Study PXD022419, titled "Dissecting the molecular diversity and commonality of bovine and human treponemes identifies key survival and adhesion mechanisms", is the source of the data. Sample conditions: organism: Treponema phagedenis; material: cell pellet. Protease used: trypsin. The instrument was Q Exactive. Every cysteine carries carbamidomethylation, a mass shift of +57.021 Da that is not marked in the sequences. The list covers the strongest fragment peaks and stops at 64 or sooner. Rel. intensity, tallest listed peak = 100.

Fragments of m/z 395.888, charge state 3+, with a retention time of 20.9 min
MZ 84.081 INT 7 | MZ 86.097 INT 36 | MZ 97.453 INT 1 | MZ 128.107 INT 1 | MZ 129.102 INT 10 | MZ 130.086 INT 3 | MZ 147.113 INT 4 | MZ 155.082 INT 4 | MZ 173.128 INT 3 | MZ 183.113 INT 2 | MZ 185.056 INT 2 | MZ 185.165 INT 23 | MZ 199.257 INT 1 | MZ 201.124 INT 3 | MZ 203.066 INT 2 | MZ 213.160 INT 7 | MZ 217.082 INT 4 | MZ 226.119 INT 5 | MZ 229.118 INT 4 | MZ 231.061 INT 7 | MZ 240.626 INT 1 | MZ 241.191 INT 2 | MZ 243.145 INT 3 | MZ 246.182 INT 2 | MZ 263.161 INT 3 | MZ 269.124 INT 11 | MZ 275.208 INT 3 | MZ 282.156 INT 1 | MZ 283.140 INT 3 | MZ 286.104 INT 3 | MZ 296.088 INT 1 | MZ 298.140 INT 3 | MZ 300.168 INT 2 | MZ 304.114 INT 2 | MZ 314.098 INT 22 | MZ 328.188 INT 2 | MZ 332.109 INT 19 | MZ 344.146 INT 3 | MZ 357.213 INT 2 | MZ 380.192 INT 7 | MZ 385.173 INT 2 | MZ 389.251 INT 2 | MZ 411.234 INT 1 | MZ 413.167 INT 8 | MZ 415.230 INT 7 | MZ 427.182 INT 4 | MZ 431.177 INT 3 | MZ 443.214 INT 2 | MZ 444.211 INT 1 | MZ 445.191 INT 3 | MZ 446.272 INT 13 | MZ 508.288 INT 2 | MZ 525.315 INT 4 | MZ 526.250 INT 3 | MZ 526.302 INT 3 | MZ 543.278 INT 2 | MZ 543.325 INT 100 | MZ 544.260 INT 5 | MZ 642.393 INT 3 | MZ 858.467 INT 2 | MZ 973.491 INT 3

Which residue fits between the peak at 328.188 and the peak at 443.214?
That is a gap of 115.026, so it matches aspartate (D) (residue mass 115.027).

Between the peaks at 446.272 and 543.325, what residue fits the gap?
Spacing 97.053 -> proline (P), residue mass 97.053.

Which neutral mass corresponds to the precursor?
Result 1184.642 Da; calc: (m/z − 1.00728) × 3.

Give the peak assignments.
84.081 K-NH3 immonium
86.097 L/I immonium
129.102 y1-H2O
130.086 y1-NH3
147.113 y1
155.082 int(PG)
173.128 int(TV-CO)
183.113 int(TV-H2O)
185.165 a2
201.124 int(TV)
203.066 int(DD-CO)
213.160 b2
217.082 int(DT)
229.118 int(ID)
231.061 int(DD)
243.145 int(NK)
269.124 int(PGN)
275.208 y2
300.168 int(GNK)
314.098 int(DDT-H2O)
328.188 b3
332.109 int(DDT)
344.146 int(IDD)
389.251 y3
431.177 int(DDTV)
443.214 b4
445.191 int(IDDT)
446.272 y4
526.250 b5-H2O
526.302 y5-NH3
543.325 y5
544.260 b5
642.393 y6
858.467 y8
973.491 y9

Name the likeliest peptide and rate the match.
1) VIDDTVPGNKK	almost certain

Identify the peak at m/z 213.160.
It is b2 at m/z 213.160: the first 2 residues (VI), charge 1+.